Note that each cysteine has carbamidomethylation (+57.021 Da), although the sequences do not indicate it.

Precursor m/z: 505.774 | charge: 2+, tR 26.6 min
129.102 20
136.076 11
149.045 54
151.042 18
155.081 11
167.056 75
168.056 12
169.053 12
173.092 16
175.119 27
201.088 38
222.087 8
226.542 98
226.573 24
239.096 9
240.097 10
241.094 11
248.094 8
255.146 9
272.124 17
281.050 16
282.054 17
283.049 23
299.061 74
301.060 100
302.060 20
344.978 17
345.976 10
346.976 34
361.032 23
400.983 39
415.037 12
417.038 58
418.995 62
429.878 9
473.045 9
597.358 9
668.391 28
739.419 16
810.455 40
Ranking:
- AEAAAFFKR [very strong, 99%]
Modifications: none
Theoretical neutral mass: 1009.5345 Da
Bond coverage: 5 of 8
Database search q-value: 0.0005
Neutral mass: 1009.533 Da
Assigned peaks:
mz,ion
810.455,y7
201.088,b2
668.391,y5
175.119,y1
272.124,b3
739.419,y6
173.092,a2
597.358,y4

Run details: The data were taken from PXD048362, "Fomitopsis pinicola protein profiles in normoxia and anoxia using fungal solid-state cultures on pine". The material is from Fomitopsis pinicola. The enzyme used for digestion was trypsin. The mass spectrometer was Orbitrap Exploris 480.